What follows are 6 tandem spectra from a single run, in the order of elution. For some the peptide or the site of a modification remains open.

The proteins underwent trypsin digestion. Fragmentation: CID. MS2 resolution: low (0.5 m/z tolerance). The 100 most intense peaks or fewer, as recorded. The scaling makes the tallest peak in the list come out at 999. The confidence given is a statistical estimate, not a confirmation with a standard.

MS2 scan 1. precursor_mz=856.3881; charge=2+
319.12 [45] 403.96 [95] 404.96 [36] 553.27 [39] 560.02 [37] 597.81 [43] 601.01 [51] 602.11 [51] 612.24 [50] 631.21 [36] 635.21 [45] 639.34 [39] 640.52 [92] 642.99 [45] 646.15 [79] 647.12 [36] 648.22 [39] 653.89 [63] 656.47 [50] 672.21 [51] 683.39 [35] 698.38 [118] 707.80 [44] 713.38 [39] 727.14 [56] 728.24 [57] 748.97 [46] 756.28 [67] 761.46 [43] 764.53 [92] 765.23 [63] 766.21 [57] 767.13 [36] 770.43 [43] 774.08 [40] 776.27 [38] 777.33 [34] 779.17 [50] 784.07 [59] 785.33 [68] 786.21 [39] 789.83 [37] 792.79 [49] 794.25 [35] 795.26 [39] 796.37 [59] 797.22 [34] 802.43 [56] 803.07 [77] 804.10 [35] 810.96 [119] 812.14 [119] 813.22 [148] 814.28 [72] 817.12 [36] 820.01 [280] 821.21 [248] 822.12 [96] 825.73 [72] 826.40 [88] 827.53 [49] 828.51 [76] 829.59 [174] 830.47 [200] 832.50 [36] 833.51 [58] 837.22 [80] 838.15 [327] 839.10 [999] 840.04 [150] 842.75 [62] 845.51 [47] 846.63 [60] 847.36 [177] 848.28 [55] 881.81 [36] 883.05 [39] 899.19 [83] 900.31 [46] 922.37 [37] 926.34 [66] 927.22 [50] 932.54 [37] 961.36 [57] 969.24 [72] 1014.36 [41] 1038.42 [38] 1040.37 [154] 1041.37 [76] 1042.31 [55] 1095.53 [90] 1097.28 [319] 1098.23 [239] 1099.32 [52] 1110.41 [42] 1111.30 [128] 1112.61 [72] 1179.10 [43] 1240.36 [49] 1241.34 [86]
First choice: AIESAEANLDSDSFDK
Match confidence: confident
Explained peaks:
m/z 672.21: b7
m/z 698.38: y6
m/z 764.53: y14++
m/z 795.26: y7-H2O
m/z 813.22: y7
m/z 814.28: y7 isotope
m/z 847.36: precursor-H2O++
m/z 899.19: b9
m/z 900.31: b9 isotope
m/z 926.34: y8
m/z 927.22: y8 isotope
m/z 1014.36: b10
m/z 1040.37: y9
m/z 1041.37: y9 isotope
m/z 1111.30: y10
m/z 1240.36: y11

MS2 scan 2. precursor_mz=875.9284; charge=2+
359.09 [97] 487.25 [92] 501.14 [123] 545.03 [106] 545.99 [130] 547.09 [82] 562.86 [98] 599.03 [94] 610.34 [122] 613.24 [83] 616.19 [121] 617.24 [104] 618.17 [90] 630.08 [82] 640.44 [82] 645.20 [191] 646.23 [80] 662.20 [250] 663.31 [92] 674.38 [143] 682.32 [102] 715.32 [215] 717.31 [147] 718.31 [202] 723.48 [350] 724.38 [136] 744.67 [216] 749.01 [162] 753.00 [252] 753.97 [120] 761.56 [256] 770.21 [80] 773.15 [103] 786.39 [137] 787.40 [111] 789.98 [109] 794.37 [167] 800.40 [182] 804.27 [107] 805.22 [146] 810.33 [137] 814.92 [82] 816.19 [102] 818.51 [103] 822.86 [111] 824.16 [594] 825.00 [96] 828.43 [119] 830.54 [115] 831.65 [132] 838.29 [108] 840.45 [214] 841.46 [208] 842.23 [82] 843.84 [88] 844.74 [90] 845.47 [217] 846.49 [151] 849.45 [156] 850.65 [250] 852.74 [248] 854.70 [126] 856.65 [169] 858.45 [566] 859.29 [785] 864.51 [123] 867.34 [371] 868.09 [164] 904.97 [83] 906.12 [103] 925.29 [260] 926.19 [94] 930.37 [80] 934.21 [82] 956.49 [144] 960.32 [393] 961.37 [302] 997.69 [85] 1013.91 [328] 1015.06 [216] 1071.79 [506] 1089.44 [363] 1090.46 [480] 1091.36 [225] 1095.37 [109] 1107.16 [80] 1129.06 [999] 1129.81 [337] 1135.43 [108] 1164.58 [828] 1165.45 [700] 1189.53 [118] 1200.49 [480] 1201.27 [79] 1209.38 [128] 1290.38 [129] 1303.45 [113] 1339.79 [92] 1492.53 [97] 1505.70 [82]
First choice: FVSDNVEDQTEQVLK
Match confidence: confident
Explained peaks:
m/z 359.09: y3
m/z 487.25: y4
m/z 545.03: b5-H2O or y9++
m/z 545.99: b5-NH3
m/z 616.19: y5
m/z 645.20: b6-NH3
m/z 646.23: b6-NH3 isotope
m/z 662.20: b6
m/z 663.31: b6 isotope
m/z 717.31: y6
m/z 753.00: y13++
m/z 845.47: y7
m/z 846.49: y7 isotope
m/z 906.12: b8
m/z 960.32: y8
m/z 961.37: y8 isotope
m/z 1089.44: y9
m/z 1135.43: b10

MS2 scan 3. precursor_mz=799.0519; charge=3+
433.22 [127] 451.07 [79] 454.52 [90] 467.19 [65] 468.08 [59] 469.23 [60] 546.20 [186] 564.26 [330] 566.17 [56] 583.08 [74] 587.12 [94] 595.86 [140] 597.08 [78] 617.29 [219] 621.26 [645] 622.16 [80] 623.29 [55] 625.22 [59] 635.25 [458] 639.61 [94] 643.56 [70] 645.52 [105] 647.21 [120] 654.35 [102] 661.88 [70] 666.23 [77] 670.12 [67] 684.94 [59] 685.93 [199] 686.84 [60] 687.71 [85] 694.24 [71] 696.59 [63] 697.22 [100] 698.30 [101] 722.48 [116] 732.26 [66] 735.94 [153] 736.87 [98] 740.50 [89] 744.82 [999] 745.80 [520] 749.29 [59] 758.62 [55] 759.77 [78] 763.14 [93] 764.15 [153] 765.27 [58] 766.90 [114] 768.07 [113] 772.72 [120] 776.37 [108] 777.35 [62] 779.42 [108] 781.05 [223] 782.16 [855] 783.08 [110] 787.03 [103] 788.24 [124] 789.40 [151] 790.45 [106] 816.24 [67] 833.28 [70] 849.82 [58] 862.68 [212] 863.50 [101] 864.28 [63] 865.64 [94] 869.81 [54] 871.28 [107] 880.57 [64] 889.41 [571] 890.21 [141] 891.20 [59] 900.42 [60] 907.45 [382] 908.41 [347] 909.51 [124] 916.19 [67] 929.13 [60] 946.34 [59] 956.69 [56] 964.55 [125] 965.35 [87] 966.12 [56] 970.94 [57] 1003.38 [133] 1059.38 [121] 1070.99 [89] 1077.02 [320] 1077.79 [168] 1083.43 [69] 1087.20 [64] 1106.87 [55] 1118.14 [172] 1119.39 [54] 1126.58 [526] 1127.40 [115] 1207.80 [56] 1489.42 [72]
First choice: GKAPIAQQLPGESDSDFADFSSK
Match confidence: confident
Explained peaks:
m/z 454.52: b9++
m/z 467.19: b5
m/z 566.17: y5-NH3
m/z 583.08: y5
m/z 595.86: b12++
m/z 639.61: b13++
m/z 654.35: y6
m/z 666.23: b7
m/z 697.22: b14++
m/z 740.50: b15++
m/z 744.82: y14++
m/z 776.37: b8-H2O
m/z 865.64: y16++
m/z 871.28: b17++
m/z 889.41: b9-H2O
m/z 890.21: b9-H2O isotope
m/z 907.45: b9
m/z 964.55: b19++
m/z 1003.38: y9

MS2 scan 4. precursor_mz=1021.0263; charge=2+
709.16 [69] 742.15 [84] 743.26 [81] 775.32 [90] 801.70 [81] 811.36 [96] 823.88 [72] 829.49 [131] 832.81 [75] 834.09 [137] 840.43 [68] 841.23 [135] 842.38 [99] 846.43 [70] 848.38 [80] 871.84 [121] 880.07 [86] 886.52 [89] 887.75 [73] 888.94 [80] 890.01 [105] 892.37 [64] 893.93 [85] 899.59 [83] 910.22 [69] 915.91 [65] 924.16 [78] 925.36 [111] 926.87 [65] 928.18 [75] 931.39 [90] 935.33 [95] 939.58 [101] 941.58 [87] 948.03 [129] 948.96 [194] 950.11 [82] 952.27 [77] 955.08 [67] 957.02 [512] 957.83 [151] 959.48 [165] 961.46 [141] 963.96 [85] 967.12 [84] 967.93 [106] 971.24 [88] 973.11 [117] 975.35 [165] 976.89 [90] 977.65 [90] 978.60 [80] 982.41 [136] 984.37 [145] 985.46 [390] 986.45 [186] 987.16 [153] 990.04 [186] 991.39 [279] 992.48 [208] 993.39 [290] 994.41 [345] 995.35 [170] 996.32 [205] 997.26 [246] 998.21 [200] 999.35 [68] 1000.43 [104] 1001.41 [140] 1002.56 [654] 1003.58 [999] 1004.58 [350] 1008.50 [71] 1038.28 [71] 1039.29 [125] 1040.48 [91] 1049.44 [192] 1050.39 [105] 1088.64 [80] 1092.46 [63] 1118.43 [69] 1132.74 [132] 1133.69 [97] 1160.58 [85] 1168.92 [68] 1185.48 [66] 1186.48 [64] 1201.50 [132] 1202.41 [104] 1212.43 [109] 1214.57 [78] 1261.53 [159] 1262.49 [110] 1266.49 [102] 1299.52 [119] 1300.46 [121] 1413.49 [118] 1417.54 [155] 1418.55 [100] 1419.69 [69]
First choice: KHSEFISYPIYLWTEK
Match confidence: fairly confident
Explained peaks:
m/z 811.36: b7-H2O
m/z 829.49: b7
m/z 957.02: y15++
m/z 1049.44: y8
m/z 1050.39: y8 isotope
m/z 1185.48: b10-NH3
m/z 1299.52: y10
m/z 1300.46: y10 isotope

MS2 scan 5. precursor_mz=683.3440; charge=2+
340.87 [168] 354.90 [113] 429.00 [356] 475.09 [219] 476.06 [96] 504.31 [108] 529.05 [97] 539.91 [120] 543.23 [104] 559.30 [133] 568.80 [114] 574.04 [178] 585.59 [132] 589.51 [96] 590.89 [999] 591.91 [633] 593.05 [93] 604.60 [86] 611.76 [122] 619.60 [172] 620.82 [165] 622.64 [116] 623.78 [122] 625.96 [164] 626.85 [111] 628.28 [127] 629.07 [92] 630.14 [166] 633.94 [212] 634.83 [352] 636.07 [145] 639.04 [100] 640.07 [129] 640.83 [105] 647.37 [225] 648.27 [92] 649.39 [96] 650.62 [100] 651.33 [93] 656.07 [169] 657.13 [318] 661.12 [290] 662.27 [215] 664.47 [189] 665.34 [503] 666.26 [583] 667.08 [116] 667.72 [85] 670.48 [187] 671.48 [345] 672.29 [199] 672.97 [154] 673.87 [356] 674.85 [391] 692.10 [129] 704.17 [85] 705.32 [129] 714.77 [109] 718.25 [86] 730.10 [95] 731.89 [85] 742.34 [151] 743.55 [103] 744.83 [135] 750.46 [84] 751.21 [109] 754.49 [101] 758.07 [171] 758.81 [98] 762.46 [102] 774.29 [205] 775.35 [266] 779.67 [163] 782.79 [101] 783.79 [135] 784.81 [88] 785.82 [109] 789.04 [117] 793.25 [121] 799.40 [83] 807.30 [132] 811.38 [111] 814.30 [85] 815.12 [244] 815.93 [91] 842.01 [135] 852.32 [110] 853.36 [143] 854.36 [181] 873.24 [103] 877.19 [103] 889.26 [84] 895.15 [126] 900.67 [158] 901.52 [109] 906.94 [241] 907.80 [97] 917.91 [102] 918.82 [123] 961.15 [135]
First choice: FSEDILSVWNR
Match confidence: tentative
Explained peaks:
m/z 475.09: y3
m/z 476.06: y3 isotope
m/z 574.04: y4 or b5-H2O
m/z 661.12: y5
m/z 673.87: precursor-H2O++
m/z 774.29: y6
m/z 873.24: b8-H2O

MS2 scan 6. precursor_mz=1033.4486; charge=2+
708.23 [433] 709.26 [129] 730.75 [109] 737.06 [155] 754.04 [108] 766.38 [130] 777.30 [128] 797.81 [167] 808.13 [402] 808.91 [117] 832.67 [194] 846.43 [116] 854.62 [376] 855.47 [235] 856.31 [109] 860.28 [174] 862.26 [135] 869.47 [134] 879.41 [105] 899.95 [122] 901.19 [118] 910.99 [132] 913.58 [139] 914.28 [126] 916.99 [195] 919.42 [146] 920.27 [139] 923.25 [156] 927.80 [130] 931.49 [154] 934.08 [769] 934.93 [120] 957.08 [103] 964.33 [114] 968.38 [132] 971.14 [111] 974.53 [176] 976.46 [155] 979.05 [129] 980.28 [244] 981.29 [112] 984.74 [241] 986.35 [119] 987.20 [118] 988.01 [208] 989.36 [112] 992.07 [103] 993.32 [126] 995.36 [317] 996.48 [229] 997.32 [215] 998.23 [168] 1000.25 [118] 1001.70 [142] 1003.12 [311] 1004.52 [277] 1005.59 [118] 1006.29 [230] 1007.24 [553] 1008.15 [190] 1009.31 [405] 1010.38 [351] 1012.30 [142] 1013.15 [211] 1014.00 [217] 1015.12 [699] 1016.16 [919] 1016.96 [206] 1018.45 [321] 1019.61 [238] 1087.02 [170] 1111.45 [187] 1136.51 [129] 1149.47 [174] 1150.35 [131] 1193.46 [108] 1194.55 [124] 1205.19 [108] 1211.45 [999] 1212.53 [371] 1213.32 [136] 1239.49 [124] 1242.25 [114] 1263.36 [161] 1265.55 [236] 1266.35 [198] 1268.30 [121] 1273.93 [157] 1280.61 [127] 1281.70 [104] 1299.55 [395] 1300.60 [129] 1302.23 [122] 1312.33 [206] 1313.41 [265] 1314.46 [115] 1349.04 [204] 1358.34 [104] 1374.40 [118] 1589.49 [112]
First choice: GGSFQNYYMYFGGTNFGR
Match confidence: fairly confident
Explained peaks:
m/z 708.23: y7
m/z 709.26: y7 isotope
m/z 1018.45: y9
m/z 1019.61: y9 isotope
m/z 1149.47: y10
m/z 1150.35: y10 isotope
m/z 1193.46: b10-H2O
m/z 1211.45: b10
m/z 1212.53: b10 isotope
m/z 1589.49: y13